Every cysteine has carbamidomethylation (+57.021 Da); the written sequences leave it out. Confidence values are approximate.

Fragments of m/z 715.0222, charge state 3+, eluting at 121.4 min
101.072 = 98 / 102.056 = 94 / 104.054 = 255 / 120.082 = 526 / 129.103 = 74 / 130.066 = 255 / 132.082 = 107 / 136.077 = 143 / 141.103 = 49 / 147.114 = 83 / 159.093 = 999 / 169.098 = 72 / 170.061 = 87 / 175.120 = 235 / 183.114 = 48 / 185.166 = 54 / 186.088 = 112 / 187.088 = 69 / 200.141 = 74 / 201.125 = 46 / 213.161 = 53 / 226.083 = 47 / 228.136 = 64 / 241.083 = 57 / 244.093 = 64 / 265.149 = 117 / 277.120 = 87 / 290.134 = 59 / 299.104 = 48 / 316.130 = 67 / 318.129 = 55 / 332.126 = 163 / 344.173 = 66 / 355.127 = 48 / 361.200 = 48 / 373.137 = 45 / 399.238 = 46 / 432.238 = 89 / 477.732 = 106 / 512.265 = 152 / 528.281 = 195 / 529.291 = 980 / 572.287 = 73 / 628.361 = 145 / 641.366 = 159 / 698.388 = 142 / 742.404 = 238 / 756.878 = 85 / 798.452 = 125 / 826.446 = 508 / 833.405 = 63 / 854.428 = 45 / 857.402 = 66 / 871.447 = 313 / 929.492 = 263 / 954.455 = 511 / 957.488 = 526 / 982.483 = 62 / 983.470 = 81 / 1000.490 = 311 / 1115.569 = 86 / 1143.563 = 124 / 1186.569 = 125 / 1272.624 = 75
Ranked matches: {"RLEEIGQMWEENVPAWR": 0.99}
Mods: none
Molecular formula: C95H143N27O28S
Mass error: +6.1 ppm
Share of listed intensity explained: 71%
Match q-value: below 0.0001
From protein: Hgt2p (HGT2, Q59VZ0)
Taxon: Candida albicans
Neutral mass: 2142.045 Da
Stretches of unproven order: R1-E3
Assignments: 175.12 is y1; 361.20 is y2; 432.24 is y3; 529.29 is y4; 265.15 is y4++; 628.36 is y5; 742.40 is y6; 871.45 is y7; 1000.49 is y8; 1186.57 is y9; 399.24 is b3; 528.28 is b4; 641.37 is b5; 698.39 is b6; 826.45 is b7; 957.49 is b8; 1143.56 is b9; 572.29 is b9++; 344.17 is y2-NH3; 512.27 is y4-NH3; 854.43 is y7-NH3; 982.48 is y8-H2O; 983.47 is y8-NH3; 798.45 is a7; 929.49 is a8; 1115.57 is a9; 141.10 is int(PA-CO); 169.10 is int(PA); 186.09 is int(GQ); 226.08 is int(EN-H2O); 244.09 is int(EN); 290.13 is int(MW-CO); 316.13 is int(WE); 318.13 is int(MW); 355.13 is int(EEN-H2O); 373.14 is int(EEN); 101.07 is imm(Q); 102.06 is imm(E); 104.05 is imm(M); 159.09 is imm(W)

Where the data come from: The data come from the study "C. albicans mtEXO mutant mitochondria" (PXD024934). Material from Candida albicans was analysed. Sample conditions: material: isolated mitochondria; extract: FASP trypsin digest. Proteolysis: trypsin. Data were collected with HCD fragmentation on LTQ Orbitrap Elite.